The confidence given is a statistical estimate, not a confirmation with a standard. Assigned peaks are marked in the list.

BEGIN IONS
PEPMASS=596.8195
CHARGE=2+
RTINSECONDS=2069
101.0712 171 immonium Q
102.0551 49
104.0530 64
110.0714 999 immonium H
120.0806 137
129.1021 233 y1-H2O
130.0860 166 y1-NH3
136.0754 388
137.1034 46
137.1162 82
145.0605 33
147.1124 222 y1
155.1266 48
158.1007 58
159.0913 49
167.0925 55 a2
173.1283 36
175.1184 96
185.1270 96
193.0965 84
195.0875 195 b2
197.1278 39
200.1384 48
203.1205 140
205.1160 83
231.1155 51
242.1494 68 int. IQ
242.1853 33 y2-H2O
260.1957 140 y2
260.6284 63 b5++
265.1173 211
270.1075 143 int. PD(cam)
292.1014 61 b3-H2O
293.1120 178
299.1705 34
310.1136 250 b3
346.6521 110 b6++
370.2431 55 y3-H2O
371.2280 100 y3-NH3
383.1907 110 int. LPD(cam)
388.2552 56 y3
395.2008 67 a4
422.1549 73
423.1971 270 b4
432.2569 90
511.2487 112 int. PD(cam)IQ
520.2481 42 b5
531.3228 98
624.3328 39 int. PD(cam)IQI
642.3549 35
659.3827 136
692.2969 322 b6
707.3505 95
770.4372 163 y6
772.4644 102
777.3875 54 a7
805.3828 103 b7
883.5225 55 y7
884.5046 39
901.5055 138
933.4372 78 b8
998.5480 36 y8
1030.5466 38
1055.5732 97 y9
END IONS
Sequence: HGDLPD(cam)IQIK
Chance of being right: 90%
PTMs: carbamidomethylation on D6
Molecular formula: C52H85N15O17
Theoretical neutral mass: 1191.6248 Da
Precursor mass error: -0.3 ppm
Cleavages seen: 9 of 9
From protein: DNA-dependent protein kinase catalytic subunit (PRKDC, P78527)
Position in protein: 2777-2786
Species: Homo sapiens

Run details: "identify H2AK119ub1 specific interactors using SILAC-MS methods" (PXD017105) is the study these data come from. The analysed material came from Homo sapiens. Sample details: strain: HEK293T; material: nuclear extract pull-down; extract: mononucleosome pull-down, in-gel digest; bait: H2AK119ub1 mononucleosome and unmodified H2A mononucleosome mixed. The peptides come from proteins digested with trypsin. Tandem mass spectra were obtained on Q Exactive by means of HCD fragmentation.